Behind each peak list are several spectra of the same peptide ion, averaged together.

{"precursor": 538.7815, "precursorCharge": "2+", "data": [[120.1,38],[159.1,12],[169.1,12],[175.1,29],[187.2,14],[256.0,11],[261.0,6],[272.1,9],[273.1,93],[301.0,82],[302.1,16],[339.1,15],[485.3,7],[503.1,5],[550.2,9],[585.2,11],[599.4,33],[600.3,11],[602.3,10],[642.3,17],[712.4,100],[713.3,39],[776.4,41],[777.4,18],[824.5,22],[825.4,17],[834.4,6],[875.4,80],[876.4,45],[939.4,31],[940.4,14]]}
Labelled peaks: 175.1 is y1 +R, 550.2 is y4 +DLM[Oxidation], 776.4 is y6 +IL, 939.4 is y7 +Y, 301.0 is b2 +HY, 642.3 is b5 +ILD, 273.1 is a2, 777.4 is y6 M+1, 940.4 is y7 M+1
Best match: HYILDLM[Oxidation]R
Confidence: almost certain
Explained intensity: 39%; Cleavages seen: 5 of 7; Residues whose order the peaks leave open: L6-M7

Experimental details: The sample was obtained from Zea mays. Fragmentation technique: HCD. Fragments were measured at unit resolution, so match them within 0.5 m/z.